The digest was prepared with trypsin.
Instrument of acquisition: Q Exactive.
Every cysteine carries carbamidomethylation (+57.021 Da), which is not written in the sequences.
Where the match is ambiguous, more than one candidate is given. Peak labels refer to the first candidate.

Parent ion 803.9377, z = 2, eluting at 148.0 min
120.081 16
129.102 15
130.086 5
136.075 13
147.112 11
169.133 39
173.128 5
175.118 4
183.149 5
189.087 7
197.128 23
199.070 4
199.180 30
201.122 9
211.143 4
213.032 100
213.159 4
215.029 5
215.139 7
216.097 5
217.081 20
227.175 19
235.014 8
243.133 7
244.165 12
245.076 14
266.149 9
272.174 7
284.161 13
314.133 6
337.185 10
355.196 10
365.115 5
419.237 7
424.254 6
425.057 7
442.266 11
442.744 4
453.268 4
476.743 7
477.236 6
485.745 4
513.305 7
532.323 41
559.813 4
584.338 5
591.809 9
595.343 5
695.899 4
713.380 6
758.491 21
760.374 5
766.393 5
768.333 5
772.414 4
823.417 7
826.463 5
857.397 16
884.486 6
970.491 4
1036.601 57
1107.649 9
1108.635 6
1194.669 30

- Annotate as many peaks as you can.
  147.11,y1 +K
244.17,y2 +P
442.27,y4 +PT
513.31,y5 +A
584.34,y6 +A
713.38,y7 +E
826.46,y8 +I
1036.60,y10 +PL
1194.67,y12 +SA
695.90,y14^2 +PV
217.08,b2 +SE
314.13,b3 +P
129.10,y1-H2O
130.09,y1-NH3
424.25,y4-H2O
199.07,b2-H2O
189.09,a2
266.15,PVS-H2O internal
284.16,PVS internal
355.20,PVSA internal
453.27,PLIE internal
595.34,PLIEAA internal

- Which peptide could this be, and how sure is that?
  SEPVSAPLIEAAPTPK (99%)